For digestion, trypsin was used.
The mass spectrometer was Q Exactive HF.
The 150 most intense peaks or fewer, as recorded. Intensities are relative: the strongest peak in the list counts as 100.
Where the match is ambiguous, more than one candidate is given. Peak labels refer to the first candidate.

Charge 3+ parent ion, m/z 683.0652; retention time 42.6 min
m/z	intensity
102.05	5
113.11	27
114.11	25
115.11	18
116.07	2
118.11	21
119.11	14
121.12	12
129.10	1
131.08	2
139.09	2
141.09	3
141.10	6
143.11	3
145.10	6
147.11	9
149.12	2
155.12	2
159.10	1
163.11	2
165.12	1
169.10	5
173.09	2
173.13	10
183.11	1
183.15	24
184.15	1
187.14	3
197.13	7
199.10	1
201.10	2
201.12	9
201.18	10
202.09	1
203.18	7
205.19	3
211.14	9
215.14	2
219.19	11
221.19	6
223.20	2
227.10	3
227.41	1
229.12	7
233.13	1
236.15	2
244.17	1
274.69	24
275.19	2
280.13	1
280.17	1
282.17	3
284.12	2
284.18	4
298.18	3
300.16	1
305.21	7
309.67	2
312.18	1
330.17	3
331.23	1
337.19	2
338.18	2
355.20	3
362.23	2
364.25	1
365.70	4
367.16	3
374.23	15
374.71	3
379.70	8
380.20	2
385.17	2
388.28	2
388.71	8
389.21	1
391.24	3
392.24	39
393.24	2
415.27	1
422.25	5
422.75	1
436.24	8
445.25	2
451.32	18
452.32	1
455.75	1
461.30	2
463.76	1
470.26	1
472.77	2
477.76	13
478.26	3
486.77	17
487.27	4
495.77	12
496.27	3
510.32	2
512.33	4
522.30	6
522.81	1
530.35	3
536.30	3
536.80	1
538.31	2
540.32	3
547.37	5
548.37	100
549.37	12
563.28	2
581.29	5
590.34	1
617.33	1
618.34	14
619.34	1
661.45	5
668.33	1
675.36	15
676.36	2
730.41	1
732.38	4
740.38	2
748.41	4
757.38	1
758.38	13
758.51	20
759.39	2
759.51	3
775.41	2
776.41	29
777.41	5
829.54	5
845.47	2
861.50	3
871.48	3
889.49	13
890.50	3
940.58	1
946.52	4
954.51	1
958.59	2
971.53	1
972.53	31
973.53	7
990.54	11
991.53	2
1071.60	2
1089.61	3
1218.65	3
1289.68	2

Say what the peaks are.
451.32 = y1, 548.37 = y2, 274.69 = y2^2, 661.45 = y3, 331.23 = y3^2, 758.51 = y4, 829.54 = y5, 415.27 = y5^2, 958.59 = y6, 392.24 = b1, 618.34 = b3, 675.36 = b4, 776.41 = b5, 889.49 = b6, 990.54 = b7, 1089.61 = b8, 1218.65 = b9, 1289.68 = b10, 940.58 = y6-18, 871.48 = b6-18, 972.53 = b7-18, 1071.60 = b8-18, 364.25 = a1, 461.30 = a2, 590.34 = a3, 748.41 = a5, 861.50 = a6, 141.10 = int AP-28, 169.10 = int AP, 183.15 = int PL-28, 211.14 = int PL, 227.10 = int PE, 229.12 = int VE, 284.12 = int PEG, 300.16 = int VEA, 385.17 = int PEGT, 102.05 = immonium E, 305.21 = intact tag, 113.11 = tag reporter, 114.11 = tag reporter, 115.11 = tag reporter, 118.11 = tag reporter, 119.11 = tag reporter, 121.12 = tag reporter, 184.15 = int PL-28 iso1, 275.19 = y2^2 iso1, 393.24 = b1 iso1, 452.32 = y1 iso1, 549.37 = y2 iso1, 619.34 = b3 iso1, 676.36 = b4 iso1, 759.51 = y4 iso1, 777.41 = b5 iso1, 890.50 = b6 iso1, 973.53 = b7-18 iso1

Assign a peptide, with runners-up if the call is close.
- [+304.2054]-SPEGTLTVEAPLPK[+304.2054]	99%

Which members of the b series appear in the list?
b1, b3, b4, b5, b6, b7, b8, b9 and b10.